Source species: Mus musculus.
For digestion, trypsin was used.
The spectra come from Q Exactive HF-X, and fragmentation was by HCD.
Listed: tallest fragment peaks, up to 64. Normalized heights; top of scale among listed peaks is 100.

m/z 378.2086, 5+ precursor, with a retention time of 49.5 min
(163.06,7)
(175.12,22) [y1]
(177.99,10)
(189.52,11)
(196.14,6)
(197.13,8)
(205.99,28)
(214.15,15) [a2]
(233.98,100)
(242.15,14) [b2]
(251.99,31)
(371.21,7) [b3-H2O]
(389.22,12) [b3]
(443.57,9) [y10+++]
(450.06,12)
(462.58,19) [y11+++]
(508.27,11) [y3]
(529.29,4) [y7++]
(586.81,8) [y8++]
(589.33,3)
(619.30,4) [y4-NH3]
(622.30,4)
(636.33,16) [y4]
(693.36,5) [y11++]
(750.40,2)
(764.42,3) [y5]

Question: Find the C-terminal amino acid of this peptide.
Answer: Arginine (R)

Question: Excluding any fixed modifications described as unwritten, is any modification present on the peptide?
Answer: No.

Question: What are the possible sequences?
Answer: QIFLGGVDRHKQFWR - 99%

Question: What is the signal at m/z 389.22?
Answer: What appears at m/z 389.22 is b3, namely the first 3 residues (QIF), charge 1+.

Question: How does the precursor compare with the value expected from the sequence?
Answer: Calculation gives m/z 378.2086, hence an error of +0.1 ppm.

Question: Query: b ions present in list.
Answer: b2 and b3.